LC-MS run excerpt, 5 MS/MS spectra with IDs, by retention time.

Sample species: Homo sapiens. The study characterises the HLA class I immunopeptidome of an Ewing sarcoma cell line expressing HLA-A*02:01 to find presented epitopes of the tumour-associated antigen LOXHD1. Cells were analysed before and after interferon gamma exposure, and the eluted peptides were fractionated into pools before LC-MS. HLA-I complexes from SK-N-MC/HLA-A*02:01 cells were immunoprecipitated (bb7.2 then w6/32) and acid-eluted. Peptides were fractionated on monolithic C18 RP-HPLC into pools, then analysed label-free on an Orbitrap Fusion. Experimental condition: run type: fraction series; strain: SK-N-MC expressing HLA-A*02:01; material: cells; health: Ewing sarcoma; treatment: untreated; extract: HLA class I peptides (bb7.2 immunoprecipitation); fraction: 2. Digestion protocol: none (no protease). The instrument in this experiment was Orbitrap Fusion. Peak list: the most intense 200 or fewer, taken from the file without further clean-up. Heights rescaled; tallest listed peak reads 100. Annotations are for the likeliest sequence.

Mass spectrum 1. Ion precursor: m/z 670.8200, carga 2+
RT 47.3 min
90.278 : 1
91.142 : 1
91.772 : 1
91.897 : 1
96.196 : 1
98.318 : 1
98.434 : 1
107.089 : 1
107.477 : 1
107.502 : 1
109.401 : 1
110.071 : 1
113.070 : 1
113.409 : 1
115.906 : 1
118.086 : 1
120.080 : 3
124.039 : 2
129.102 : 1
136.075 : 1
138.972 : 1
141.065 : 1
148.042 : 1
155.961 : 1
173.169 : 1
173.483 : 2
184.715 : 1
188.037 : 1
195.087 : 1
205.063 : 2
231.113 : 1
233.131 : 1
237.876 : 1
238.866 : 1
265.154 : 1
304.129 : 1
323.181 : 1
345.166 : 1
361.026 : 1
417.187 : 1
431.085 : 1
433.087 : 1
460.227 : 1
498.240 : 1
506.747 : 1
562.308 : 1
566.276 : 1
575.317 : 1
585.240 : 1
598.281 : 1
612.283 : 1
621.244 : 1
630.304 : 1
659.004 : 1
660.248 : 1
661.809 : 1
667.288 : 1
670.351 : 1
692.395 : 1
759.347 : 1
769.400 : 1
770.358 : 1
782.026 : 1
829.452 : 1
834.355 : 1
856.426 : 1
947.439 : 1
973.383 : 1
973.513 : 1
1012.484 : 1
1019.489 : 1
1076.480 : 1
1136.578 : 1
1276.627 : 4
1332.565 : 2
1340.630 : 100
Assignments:
m/z 118.09: y1
m/z 265.15: y2
m/z 692.40: y6
m/z 829.45: y7
m/z 973.51: y9
m/z 1136.58: y10
m/z 205.06: b2
m/z 834.36: b8
m/z 947.44: b9
m/z 1076.48: b10
m/z 612.28: b11^2+
m/z 141.07: b2-64
m/z 304.13: b3-64
m/z 585.24: b6-64
m/z 770.36: b8-64
m/z 1012.48: b10-64
m/z 661.81: precursor-18^2+
m/z 1340.63: precursor
m/z 110.07: imm H
m/z 120.08: imm F
m/z 136.08: imm Y
Candidates, best first:
* GM[Oxidation]YSGHGKLEFV: 90%
Mods: oxidation on M2
Formula: C60H89N15O18S
Organism: Homo sapiens

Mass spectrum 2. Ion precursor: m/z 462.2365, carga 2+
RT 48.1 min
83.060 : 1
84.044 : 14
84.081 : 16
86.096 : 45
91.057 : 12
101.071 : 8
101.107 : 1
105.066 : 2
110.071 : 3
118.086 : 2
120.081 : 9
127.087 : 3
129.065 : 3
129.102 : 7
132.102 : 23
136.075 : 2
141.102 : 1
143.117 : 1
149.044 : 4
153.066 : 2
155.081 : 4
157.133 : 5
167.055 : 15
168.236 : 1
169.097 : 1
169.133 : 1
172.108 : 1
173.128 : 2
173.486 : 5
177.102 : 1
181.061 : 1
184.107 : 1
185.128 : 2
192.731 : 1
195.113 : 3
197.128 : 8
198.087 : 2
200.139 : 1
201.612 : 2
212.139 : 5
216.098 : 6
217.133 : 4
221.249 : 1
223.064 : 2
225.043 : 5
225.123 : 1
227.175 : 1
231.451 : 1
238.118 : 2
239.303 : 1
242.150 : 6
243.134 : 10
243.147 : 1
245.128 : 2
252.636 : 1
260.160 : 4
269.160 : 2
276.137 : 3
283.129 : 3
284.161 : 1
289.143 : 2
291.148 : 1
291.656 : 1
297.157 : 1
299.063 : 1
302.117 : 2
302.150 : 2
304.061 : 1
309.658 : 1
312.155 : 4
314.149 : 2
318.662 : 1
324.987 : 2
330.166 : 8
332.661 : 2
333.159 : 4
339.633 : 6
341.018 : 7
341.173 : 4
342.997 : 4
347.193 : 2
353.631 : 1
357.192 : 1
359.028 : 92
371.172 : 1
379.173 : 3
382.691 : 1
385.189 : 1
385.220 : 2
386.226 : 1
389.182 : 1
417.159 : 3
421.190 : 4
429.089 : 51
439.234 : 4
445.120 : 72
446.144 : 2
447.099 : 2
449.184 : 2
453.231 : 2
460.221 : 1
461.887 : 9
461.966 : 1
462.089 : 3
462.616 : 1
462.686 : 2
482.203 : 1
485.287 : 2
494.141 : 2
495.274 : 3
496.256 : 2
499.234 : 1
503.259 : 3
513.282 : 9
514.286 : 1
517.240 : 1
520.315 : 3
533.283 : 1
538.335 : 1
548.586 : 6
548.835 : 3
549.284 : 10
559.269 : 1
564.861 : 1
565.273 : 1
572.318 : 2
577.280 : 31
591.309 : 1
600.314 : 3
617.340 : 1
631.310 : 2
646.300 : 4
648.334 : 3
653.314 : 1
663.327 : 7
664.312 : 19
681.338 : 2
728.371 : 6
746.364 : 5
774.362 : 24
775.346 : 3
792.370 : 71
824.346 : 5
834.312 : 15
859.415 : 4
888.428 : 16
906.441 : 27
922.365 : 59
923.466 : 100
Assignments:
m/z 132.10: y1
m/z 260.16: y2
m/z 347.19: y3
m/z 591.31: y5
m/z 648.33: y6
m/z 276.14: b2
m/z 333.16: b3
m/z 577.28: b5
m/z 289.14: b5^2+
m/z 664.31: b6
m/z 332.66: b6^2+
m/z 792.37: b7
m/z 242.15: y2-18
m/z 243.13: y2-17
m/z 330.17: y3-17
m/z 631.31: y6-17
m/z 212.14: b2-64
m/z 269.16: b3-64
m/z 513.28: b5-64
m/z 559.27: b5-18
m/z 600.31: b6-64
m/z 646.30: b6-18
m/z 728.37: b7-64
m/z 774.36: b7-18
m/z 775.35: b7-17
m/z 101.11: a1
m/z 549.28: a5
m/z 453.23: precursor-18^2+
m/z 923.47: precursor
m/z 302.12: int. M[Oxidation]GP
m/z 302.15: int. GPF
m/z 389.18: int. GPFS
m/z 449.18: int. M[Oxidation]GPF
m/z 460.22: int. PFSQ
m/z 84.04: imm Q-17
m/z 84.08: imm K-17
m/z 86.10: imm L/I
m/z 101.07: imm Q
m/z 120.08: imm F
m/z 514.29: b5-64 iso1
Candidates, best first:
* KM[Oxidation]GPFSQI: 99%
Mods: oxidation on M2
Formula: C41H66N10O12S
Organism: Homo sapiens

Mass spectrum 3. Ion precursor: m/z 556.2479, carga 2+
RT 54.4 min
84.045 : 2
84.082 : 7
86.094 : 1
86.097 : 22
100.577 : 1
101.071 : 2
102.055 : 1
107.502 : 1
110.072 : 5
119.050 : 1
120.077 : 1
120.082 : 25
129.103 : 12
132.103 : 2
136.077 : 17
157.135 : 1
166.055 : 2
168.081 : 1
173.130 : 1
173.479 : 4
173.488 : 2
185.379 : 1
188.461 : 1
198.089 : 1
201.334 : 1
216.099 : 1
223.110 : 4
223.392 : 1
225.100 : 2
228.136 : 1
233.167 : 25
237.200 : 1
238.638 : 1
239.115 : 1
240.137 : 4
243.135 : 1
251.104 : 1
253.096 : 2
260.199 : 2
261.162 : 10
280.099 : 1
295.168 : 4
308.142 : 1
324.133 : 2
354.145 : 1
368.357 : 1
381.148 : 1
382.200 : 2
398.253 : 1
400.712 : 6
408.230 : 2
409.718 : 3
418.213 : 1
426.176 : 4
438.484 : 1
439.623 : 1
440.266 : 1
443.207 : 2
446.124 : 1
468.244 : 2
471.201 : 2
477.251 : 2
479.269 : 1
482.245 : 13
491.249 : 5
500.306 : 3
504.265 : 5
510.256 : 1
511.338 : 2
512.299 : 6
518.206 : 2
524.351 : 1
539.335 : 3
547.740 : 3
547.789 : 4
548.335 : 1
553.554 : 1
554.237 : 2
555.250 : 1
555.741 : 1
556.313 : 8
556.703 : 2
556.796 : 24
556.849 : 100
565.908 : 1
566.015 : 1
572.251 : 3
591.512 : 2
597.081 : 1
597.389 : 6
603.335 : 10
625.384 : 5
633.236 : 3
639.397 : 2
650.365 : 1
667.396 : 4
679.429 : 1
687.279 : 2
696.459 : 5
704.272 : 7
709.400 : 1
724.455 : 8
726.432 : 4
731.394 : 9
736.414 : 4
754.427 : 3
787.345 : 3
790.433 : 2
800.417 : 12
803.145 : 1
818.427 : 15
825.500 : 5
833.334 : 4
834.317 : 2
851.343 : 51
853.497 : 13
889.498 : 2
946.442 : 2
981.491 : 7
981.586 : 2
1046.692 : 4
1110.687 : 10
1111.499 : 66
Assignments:
m/z 166.06: y1
m/z 280.10: y2
m/z 381.15: y3
m/z 518.21: y4
m/z 633.24: y5
m/z 704.27: y6
m/z 851.34: y7
m/z 426.18: y7^2+
m/z 261.16: b2
m/z 408.23: b3
m/z 479.27: b4
m/z 946.44: b8
m/z 102.06: y1-64
m/z 216.10: y2-64
m/z 787.35: y7-64
m/z 833.33: y7-18
m/z 834.32: y7-17
m/z 233.17: a2
m/z 547.74: precursor-17^2+
m/z 1111.50: precursor
m/z 324.13: int. ADH
m/z 354.15: int. DHT
m/z 471.20: int. FADH
m/z 86.10: imm L/I
m/z 110.07: imm H
m/z 120.08: imm F
Candidates, best first:
* FIFADHTNM[Oxidation]: 99%
Mods: oxidation on M9
Formula: C50H70N12O15S
Organism: Homo sapiens
Another precursor seems to contribute: RM[Oxidation]TVVQSYL [z=2] - y1 132.10, y2 295.17, y3 382.20, b4 504.27, b5 603.34, b6 731.39, b7 818.43, b8 981.49

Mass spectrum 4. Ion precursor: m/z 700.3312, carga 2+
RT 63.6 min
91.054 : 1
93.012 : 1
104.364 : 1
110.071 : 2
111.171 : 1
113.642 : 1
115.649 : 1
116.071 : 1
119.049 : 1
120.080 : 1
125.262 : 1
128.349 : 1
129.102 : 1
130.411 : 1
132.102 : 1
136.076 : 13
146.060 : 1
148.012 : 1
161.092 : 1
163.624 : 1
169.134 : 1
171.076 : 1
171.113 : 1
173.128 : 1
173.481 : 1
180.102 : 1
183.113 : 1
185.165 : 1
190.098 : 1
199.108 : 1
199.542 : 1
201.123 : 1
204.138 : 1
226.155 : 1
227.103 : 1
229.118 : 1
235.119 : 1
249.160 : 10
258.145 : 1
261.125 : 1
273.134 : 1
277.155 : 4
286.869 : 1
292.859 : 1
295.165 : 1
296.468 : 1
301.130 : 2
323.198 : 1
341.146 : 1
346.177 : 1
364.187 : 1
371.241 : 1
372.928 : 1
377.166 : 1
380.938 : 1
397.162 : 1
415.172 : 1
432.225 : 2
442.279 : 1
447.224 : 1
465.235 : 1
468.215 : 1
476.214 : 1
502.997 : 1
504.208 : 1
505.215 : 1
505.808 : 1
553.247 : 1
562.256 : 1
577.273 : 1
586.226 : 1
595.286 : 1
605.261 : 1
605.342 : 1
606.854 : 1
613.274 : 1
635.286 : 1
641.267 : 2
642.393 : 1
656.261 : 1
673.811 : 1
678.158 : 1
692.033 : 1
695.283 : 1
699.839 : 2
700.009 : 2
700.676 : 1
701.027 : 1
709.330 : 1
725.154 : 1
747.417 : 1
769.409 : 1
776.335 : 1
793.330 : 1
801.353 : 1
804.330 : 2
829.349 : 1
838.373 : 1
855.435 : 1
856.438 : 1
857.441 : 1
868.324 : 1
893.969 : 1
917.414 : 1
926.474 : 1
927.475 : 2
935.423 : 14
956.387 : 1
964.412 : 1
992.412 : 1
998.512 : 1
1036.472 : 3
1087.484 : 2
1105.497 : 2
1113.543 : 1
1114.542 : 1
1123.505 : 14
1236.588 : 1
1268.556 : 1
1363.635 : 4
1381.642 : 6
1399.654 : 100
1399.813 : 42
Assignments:
m/z 132.10: y1
m/z 295.17: y2
m/z 432.23: y3
m/z 595.29: y4
m/z 709.33: y5
m/z 838.37: y6
m/z 935.42: y7
m/z 468.22: y7^2+
m/z 1036.47: y8
m/z 1123.51: y9
m/z 562.26: y9^2+
m/z 1236.59: y10
m/z 277.16: b2
m/z 364.19: b3
m/z 465.24: b4
m/z 1105.50: b9
m/z 553.25: b9^2+
m/z 1268.56: b10
m/z 577.27: y4-18
m/z 917.41: y7-18
m/z 346.18: b3-18
m/z 447.22: b4-18
m/z 1087.48: b9-18
m/z 249.16: a2
m/z 1399.65: precursor
m/z 341.15: int. PEN
m/z 415.17: int. NYH
m/z 504.21: int. PENY
m/z 641.27: int. PENYH
m/z 804.33: int. PENYHY
m/z 110.07: imm H
m/z 136.08: imm Y
m/z 505.22: int. PENY iso1
Candidates, best first:
* YLSTPENYHYL: 99%
Mods: none
Formula: C66H90N14O20
Organism: Homo sapiens

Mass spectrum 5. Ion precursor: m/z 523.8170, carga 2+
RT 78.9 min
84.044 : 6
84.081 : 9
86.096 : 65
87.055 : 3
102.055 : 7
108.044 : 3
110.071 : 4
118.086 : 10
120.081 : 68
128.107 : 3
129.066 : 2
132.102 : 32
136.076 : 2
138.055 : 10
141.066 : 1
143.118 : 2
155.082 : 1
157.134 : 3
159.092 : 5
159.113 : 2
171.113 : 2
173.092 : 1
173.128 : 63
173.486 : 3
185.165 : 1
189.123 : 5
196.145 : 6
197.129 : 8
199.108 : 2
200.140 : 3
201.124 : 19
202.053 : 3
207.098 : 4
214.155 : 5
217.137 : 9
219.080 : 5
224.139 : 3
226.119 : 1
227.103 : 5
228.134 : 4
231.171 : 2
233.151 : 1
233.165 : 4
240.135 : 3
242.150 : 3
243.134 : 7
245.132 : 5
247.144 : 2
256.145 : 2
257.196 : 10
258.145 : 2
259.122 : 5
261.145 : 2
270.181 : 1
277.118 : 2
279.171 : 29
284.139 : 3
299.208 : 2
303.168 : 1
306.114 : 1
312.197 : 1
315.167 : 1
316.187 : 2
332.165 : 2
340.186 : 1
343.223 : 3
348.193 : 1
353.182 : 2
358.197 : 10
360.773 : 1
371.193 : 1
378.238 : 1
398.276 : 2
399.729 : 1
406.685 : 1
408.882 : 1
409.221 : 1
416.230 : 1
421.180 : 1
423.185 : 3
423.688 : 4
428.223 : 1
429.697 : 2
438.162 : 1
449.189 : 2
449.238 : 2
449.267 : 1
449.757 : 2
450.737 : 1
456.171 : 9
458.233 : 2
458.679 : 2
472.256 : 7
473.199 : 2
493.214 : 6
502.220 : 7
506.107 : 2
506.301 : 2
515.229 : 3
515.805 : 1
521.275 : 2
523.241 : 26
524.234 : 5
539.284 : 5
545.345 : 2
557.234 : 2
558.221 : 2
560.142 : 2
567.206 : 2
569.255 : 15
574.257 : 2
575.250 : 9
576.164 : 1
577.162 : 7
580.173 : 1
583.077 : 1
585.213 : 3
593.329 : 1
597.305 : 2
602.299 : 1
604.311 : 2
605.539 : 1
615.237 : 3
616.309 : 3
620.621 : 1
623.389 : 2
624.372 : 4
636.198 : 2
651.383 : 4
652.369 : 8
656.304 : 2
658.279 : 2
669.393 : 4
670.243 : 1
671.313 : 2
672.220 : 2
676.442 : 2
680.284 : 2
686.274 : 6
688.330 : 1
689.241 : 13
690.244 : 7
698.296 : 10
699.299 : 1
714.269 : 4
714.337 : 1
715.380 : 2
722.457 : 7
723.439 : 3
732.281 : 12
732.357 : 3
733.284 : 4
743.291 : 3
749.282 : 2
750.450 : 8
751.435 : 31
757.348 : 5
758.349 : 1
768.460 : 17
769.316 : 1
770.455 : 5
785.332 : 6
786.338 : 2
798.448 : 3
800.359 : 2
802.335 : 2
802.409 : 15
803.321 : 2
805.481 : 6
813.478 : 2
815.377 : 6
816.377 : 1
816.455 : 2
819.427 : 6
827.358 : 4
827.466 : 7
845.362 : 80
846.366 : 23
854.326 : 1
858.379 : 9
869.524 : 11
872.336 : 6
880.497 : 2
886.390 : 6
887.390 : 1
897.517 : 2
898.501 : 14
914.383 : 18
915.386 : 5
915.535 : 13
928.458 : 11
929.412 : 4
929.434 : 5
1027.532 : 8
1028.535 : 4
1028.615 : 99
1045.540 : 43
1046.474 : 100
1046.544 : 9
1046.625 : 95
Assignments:
m/z 132.10: y1
m/z 279.17: y2
m/z 378.24: y3
m/z 676.44: y6
m/z 805.48: y7
m/z 242.15: b2
m/z 371.19: b3
m/z 669.39: b6
m/z 768.46: b7
m/z 915.54: b8
m/z 224.14: b2-18
m/z 353.18: b3-18
m/z 539.28: b5-17
m/z 651.38: b6-18
m/z 652.37: b6-17
m/z 750.45: b7-18
m/z 751.44: b7-17
m/z 897.52: b8-18
m/z 898.50: b8-17
m/z 449.27: b8-18^2+
m/z 449.76: b8-17^2+
m/z 214.16: a2
m/z 1046.63: precursor
m/z 270.18: int. GLV
m/z 299.21: int. KGL
m/z 315.17: int. EKG
m/z 398.28: int. KGLV
m/z 84.04: imm E-18
m/z 84.08: imm K-17
m/z 86.10: imm L/I
m/z 102.06: imm E
m/z 120.08: imm F
Candidates, best first:
* QLEKGLVFL: 95%
Mods: none
Formula: C50H83N11O13
Organism: Homo sapiens
Another precursor seems to contribute: AM[Oxidation]SSKFFLV [z=2] - y1 118.09, b2 219.08, y2 231.17, b3 306.11, b7 815.38, y7 827.47, b8 928.46